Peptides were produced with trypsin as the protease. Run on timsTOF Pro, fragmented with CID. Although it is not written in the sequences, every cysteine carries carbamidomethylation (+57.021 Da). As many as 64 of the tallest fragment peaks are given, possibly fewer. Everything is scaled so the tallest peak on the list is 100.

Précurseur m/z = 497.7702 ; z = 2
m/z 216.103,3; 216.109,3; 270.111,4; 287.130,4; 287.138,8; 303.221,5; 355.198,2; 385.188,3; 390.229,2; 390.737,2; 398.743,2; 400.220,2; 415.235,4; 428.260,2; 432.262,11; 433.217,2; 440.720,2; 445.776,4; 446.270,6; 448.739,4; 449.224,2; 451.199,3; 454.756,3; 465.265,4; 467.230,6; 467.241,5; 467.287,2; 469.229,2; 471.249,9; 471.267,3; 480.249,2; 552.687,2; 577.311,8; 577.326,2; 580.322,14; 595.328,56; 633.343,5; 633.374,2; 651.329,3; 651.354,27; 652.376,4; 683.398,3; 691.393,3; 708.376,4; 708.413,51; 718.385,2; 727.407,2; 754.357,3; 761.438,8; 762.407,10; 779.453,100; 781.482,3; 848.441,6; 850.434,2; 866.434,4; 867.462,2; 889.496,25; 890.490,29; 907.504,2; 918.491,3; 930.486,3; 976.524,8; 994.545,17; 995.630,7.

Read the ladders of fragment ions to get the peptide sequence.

Precursor m/z = 497.7702, charge = 2+, neutral mass = 993.526 Da.

y ions read from the C-terminal end; the starting point is water plus a proton (19.018):
y2 303.221: +284.203 = a gap consistent with K + R
y3 432.262: +129.041 = E
y4 595.328: +163.066 = Y
y5 708.413: +113.085 = L/I
y6 779.453: +71.040 = A
y7 907.504: +128.051 = Q
Last y ion to MH+: 87.03 = S

The b series goes from the N-terminus, and its starting value is a proton (1.007):
b2 216.103: +215.096 = a gap consistent with N + T, or Q + S
b3 287.138: +71.035 = A
b4 400.220: +113.082 = L/I
b? 848.441: +448.221 = a gap, left open
What remains between the final b ion and the whole peptide (MH+, less water)? 128.08 = K

Given the precursor mass, the b ion at 848.441 and the y ion at 303.221 break bonds that are 156.12 apart: R

The matching sequence is SQALYERK, which has a calculated mass of 993.524 Da. Note that the steps do not separate L from I.

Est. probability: 99%
Identified fragments: y6 at 779.453; y4 at 595.328; y5 at 708.413; y7-NH3 at 890.490; y7-H2O at 889.496; precursor at 994.545; y3 at 432.262; y4-H2O at 577.311; b3 at 287.138; y6-H2O at 761.438; b7 at 848.441; y2 at 303.221; y3-NH3 at 415.235; b3-NH3 at 270.111; b2 at 216.103; y5-NH3 at 691.393; y6++ at 390.229; y7 at 907.504; b4 at 400.220